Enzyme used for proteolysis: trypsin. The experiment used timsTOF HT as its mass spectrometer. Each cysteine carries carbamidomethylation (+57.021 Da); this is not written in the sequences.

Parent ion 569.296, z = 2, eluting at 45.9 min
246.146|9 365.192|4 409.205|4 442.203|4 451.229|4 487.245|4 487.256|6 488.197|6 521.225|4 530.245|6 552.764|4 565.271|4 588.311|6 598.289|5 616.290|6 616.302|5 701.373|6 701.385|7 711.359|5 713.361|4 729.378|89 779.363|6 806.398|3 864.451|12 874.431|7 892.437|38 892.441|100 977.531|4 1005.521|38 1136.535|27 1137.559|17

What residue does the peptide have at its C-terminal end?
Asparagine (N).

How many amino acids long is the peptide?
A total of 10 residues.

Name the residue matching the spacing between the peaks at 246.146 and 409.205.
The residue mass of tyrosine (Y) is 163.063, which matches the gap of 163.059.

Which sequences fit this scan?
KAATDEIYIN (high)

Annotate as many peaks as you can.
b8 892.441
b7 729.378
b9 1005.521
a8 864.451
y2 246.146
a7 701.385
b8-H2O 874.431
b6 616.290
b5 487.256
b6-H2O 598.289
b7-H2O 711.359
b7++ 365.192
internal-DEIY 521.225
a9 977.531
y3 409.205

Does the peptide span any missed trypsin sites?
1 missed, following K1.

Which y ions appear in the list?
y2 and y3.

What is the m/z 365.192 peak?
m/z 365.192 is assigned as b7++, that is, the first 7 residues (KAATDEI), charge 2+.

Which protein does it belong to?
Uncharacterized protein (A0A6M4B9T0, Pseudomonas phage), residues 454 to 463.